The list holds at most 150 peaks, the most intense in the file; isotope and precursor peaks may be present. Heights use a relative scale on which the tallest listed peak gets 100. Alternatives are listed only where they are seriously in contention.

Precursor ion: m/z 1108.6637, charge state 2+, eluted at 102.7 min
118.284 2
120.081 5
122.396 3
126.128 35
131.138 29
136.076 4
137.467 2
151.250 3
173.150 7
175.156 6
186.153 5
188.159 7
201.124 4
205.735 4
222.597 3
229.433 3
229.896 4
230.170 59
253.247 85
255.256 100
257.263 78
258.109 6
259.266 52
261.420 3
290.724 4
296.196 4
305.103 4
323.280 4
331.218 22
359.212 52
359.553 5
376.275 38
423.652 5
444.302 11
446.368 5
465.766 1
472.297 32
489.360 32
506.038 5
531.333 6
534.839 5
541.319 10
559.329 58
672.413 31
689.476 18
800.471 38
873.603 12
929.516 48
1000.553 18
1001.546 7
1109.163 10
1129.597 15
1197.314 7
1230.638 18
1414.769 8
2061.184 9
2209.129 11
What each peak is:
ion	m/z
y1 +K(tmt)	376.275
y2 +L	489.360
y4 +SI	689.476
y6 +AL	873.603
b1 +(tmt)-E	359.212
b2 +L	472.297
b3 +S	559.329
b4 +L	672.413
b5 +Q	800.471
b6 +E	929.516
b7 +A	1000.553
b8 +E	1129.597
b9 +T	1230.638
b11 +IA	1414.769
b3-H2O	541.319
a1	331.218
a2	444.302
a3	531.333
internal-LS	201.124
internal-QE	258.109
whole tag	230.170
reporter	126.128
reporter	131.138
Call: (tmt)-ELSLQEAETIALSILK(tmt)
Confidence: very strong
Mods: a TMT 6/10/11-plex tag on the N-terminus and a TMT 6/10/11-plex tag on K16
Molecular formula: C94[13C]8H176N20[15N]2O31
Calculated monoisotopic mass: 2215.3081 Da
Precursor error: +2.1 ppm
Share of listed intensity explained: 56%
Cleavages seen: 14 of 15
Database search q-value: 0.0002
Protein: Proteasome subunit alpha type (KIW84_066217, A0A9D4WHI6)
Location: 186-201
Taxon: Pisum sativum

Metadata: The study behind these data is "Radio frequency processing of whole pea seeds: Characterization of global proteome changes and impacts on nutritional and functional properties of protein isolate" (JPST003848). Source organism: Lathyrus oleraceus subsp. oleraceus. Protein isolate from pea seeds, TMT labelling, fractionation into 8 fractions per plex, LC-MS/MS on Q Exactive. The sample: material: seed protein isolate. Peptides were generated by digestion with trypsin. MS/MS acquired on Q Exactive.